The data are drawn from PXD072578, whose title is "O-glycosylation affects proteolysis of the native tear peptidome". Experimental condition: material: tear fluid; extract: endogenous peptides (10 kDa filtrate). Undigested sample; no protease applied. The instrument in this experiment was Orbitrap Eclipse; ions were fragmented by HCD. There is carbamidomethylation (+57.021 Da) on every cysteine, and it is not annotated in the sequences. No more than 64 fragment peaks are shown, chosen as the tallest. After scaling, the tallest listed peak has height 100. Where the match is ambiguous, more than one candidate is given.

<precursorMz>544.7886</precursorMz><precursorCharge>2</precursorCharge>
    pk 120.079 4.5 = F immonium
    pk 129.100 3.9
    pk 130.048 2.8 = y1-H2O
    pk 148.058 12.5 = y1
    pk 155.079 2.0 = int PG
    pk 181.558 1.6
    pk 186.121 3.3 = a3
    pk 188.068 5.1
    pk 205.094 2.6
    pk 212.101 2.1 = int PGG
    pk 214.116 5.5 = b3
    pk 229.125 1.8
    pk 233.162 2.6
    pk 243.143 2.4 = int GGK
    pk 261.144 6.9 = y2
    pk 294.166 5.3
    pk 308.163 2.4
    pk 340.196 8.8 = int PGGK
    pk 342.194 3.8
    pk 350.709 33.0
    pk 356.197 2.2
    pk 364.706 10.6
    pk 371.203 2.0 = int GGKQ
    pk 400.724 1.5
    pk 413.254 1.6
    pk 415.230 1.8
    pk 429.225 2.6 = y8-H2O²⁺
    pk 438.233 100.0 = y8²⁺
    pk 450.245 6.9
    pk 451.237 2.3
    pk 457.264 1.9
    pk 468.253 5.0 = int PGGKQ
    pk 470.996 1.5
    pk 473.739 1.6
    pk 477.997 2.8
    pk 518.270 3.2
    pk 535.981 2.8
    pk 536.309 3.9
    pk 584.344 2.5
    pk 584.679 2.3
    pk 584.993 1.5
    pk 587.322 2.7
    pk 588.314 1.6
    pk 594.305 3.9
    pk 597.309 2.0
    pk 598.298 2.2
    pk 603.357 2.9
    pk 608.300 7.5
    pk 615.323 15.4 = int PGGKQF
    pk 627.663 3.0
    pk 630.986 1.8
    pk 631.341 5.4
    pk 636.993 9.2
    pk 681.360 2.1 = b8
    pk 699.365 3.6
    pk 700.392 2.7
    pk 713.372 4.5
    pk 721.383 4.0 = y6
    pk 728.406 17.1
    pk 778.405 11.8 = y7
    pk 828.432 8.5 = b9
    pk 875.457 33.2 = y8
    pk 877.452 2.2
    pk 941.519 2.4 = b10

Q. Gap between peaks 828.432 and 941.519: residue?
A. Difference 113.087, in line with leucine or isoleucine (L/I) (residue mass 113.084).

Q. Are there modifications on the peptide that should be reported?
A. No, none.

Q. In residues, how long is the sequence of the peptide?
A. It contains 11 residues.

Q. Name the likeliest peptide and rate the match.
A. GGVPGGKQFIE - 0.99